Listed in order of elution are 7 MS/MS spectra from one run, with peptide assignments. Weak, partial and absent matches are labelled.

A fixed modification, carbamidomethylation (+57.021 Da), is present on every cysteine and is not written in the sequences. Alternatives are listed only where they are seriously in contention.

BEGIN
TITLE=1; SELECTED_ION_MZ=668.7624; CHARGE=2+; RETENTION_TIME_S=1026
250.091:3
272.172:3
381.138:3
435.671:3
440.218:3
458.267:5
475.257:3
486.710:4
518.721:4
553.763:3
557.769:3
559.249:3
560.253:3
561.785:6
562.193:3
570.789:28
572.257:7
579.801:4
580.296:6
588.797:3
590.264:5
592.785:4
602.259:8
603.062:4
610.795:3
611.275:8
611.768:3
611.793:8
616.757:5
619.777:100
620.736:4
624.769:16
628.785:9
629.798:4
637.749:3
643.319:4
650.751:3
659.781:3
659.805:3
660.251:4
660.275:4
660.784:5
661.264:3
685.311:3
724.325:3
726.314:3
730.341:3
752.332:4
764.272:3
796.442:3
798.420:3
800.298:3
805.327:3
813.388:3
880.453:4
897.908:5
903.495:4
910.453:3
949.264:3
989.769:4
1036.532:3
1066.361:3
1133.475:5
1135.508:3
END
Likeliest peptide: S[Phospho]RSVSDS[Phospho]SVPR, 0.15; alternatively S[Phospho]RSVS[Phospho]DSSVPR, 0.10; alternatively S[Phospho]RS[Phospho]VSDSSVPR, 0.10; alternatively S[Phospho]RSVSDSS[Phospho]VPR, 0.05; alternatively anything else, 0.60
The site of the modification is ambiguous.
Interpreted peaks for the leading candidate:
m/z 272.172: y2
m/z 458.267: y4
m/z 619.777: p-H3PO4^2
m/z 660.251: p-NH3^2
m/z 949.264: b8-NH3

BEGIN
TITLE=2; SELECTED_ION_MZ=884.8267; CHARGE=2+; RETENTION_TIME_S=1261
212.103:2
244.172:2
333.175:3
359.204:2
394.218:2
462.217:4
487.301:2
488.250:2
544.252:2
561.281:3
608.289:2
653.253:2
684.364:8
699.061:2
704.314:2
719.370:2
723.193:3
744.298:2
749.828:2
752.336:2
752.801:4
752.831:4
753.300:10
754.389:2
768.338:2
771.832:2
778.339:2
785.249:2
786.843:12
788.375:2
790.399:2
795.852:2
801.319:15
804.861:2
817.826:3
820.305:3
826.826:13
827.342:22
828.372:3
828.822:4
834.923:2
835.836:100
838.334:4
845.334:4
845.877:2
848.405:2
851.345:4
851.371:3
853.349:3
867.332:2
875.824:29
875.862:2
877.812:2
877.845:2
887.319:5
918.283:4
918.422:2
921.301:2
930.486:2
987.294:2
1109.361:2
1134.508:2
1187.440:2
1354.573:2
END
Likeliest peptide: DHSS[Phospho]QSEEEVVEGEK, 0.50; alternatively DHS[Phospho]SQSEEEVVEGEK, 0.35
The site of the modification is ambiguous.
Protein: BCL2/adenovirus E1B 19 kDa protein-interacting protein 3-like (BNIP3L, O60238); Residues: 115-129; Protein's organism: Homo sapiens
Interpreted peaks for the leading candidate:
m/z 333.175: y3
m/z 462.217: y4
m/z 544.252: y5-NH3
m/z 561.281: y5
m/z 778.339: y14-H3PO4^2
m/z 827.342: y14^2
m/z 875.824: p-H2O^2
m/z 918.422: y8
m/z 1134.508: y10

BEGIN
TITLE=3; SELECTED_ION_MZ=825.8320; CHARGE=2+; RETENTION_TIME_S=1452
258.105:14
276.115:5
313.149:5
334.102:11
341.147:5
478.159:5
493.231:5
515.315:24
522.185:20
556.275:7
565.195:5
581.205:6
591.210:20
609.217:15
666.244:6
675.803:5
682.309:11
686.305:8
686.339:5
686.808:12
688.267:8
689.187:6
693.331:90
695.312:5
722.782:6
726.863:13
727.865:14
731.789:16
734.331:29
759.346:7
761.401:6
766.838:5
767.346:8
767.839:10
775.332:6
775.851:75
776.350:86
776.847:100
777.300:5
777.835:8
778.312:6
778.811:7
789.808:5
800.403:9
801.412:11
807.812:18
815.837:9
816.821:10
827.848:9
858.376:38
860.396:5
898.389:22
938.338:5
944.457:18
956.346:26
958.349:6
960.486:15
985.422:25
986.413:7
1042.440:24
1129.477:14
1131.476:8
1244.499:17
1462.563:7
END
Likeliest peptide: STSMDSGSSES[Phospho]PASLK, 0.98
Calculated monoisotopic mass: 1649.6492 Da; Precursor mass error: +0.2 ppm; Matched intensity: 39%; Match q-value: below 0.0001; Protein: Intersectin-1 (ITSN1, Q15811); Residues: 976-991; Protein's organism: Homo sapiens
Interpreted peaks:
m/z 258.105: b3-H2O
m/z 276.115: b3
m/z 334.102: internal SMD
m/z 515.315: y5
m/z 522.185: b5
m/z 591.210: b6-H2O
m/z 609.217: b6
m/z 666.244: b7
m/z 682.309: y6
m/z 688.267: y13^2
m/z 722.782: y14-H2O^2
m/z 731.789: y14^2
m/z 776.847: p-H3PO4^2
m/z 800.403: y8-H3PO4
m/z 816.821: p-H2O^2
m/z 898.389: y8
m/z 944.457: y10-H3PO4
m/z 985.422: y9
m/z 1042.440: y10
m/z 1129.477: y11
m/z 1244.499: y12
m/z 1462.563: y14

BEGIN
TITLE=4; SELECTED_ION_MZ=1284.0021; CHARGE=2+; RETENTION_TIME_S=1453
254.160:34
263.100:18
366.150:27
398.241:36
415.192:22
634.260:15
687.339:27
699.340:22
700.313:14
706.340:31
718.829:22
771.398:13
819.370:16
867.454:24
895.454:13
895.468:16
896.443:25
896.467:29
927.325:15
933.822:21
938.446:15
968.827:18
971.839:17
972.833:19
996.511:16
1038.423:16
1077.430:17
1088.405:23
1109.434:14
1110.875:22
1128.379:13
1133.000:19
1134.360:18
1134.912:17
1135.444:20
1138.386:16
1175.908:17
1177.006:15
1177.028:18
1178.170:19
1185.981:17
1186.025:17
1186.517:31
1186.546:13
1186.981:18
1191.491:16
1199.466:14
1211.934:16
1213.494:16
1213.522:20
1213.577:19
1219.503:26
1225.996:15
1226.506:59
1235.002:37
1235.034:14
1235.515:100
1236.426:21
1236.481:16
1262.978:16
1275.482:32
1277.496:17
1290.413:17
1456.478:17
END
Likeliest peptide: RPTETNPVTS[Phospho]NS[Phospho]DEECNETVK, 0.35; alternatively RPTETNPVTS[Phospho]NSDEECNET[Phospho]VK, 0.30; alternatively RPTETNPVTSNS[Phospho]DEECNET[Phospho]VK, 0.20; alternatively anything else, 0.15
The site of the modification is ambiguous.
Protein: Transcriptional regulator ATRX (ATRX, P46100); Residues: 666-686; Protein's organism: Homo sapiens
Interpreted peaks for the leading candidate:
m/z 254.160: b2
m/z 699.340: b6
m/z 895.468: b8
m/z 996.511: b9
m/z 1110.875: b18^2
m/z 1235.002: p-H3PO4^2
m/z 1275.482: p-NH3^2

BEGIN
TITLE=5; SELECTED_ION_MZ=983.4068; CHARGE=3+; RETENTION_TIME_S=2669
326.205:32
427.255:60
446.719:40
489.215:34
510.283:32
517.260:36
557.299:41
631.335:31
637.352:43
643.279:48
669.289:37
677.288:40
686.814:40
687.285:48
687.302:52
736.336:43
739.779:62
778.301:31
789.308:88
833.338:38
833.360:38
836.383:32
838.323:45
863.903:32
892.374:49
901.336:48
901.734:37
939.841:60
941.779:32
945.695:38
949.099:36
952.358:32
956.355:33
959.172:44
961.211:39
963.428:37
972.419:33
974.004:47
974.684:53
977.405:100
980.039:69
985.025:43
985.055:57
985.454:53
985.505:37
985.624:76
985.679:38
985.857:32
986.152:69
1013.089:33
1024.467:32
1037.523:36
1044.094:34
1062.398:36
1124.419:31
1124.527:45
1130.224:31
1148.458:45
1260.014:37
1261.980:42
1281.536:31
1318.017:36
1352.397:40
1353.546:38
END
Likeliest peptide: ELAITDS[Phospho]EHSDAEVSCTDNGTFNLSR, 0.25; alternatively ELAITDSEHS[Phospho]DAEVSCTDNGTFNLSR, 0.20; alternatively ELAIT[Phospho]DSEHSDAEVSCTDNGTFNLSR, 0.05; alternatively ELAITDSEHSDAEVS[Phospho]CTDNGTFNLSR, 0.05; alternatively anything else, 0.45
The site of the modification is ambiguous.
Interpreted peaks for the leading candidate:
m/z 427.255: b4
m/z 510.283: b5-H2O
m/z 677.288: y12-H2O^2
m/z 739.779: b13^2
m/z 789.308: b14^2
m/z 977.405: p-H2O^3
m/z 1124.527: y10
m/z 1318.017: y23^2
m/z 1353.546: y24^2

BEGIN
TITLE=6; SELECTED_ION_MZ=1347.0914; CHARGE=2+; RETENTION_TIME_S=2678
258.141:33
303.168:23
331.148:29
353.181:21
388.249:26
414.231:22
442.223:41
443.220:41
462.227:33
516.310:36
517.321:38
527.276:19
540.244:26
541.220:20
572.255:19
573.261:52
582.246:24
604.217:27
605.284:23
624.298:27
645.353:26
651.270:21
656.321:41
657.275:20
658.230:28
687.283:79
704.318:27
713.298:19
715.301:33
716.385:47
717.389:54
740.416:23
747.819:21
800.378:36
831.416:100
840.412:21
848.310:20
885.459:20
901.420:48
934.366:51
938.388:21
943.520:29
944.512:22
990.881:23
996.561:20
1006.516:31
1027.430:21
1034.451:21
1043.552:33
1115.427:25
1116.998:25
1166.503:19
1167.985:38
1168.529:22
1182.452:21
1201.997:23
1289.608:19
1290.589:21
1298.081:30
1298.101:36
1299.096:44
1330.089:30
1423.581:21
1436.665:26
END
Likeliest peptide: S[Phospho]SKSAEDLTDGSYDDVLNAEQLQK, 0.70; alternatively SSKS[Phospho]AEDLTDGSYDDVLNAEQLQK, 0.10; alternatively anything else, 0.20
The site of the modification is ambiguous.
Interpreted peaks for the leading candidate:
m/z 258.141: y2-NH3
m/z 388.249: y3
m/z 442.223: internal DVLN
m/z 443.220: b5-H3PO4
m/z 516.310: y4
m/z 572.255: b6-H3PO4
m/z 645.353: y5
m/z 687.283: b7-H3PO4
m/z 716.385: y6
m/z 800.378: b8-H3PO4
m/z 901.420: b9-H3PO4
m/z 943.520: y8
m/z 1298.101: p-H3PO4^2

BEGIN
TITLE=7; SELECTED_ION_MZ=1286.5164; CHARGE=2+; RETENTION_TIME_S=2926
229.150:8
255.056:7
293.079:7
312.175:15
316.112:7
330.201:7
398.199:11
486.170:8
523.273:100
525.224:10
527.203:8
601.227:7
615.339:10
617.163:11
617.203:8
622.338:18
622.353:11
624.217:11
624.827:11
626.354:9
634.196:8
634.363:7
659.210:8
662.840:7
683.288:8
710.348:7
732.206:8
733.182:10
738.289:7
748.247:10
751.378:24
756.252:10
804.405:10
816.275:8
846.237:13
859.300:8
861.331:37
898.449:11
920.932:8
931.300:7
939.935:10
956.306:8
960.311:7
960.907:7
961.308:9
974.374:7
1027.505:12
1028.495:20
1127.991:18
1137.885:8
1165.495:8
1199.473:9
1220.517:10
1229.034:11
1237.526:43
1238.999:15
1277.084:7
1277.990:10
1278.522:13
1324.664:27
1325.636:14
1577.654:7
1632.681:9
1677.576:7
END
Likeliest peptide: GYNS[Phospho]DDNLCEPSLEFEVPNHR, 0.80; alternatively GY[Phospho]NSDDNLCEPSLEFEVPNHR, 0.20
The site of the modification is ambiguous.
Protein: Protein Daple (CCDC88C, Q9P219); Residues: 1544-1564; Protein's organism: Homo sapiens
Interpreted peaks for the leading candidate:
m/z 312.175: y2
m/z 523.273: y4
m/z 617.163: b5
m/z 622.338: y5
m/z 662.840: y11^2
m/z 748.247: b7-H3PO4
m/z 751.378: y6
m/z 846.237: b7
m/z 861.331: b8-H3PO4
m/z 898.449: y7
m/z 920.932: y15^2
m/z 1027.505: y8
m/z 1199.473: b20^2
m/z 1237.526: p-H3PO4^2
m/z 1277.990: p-NH3^2
m/z 1324.664: y11

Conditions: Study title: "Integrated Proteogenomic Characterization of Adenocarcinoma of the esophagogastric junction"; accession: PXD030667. The sample analysed here came from Homo sapiens. For digestion, trypsin was used. Data acquired on autoflex.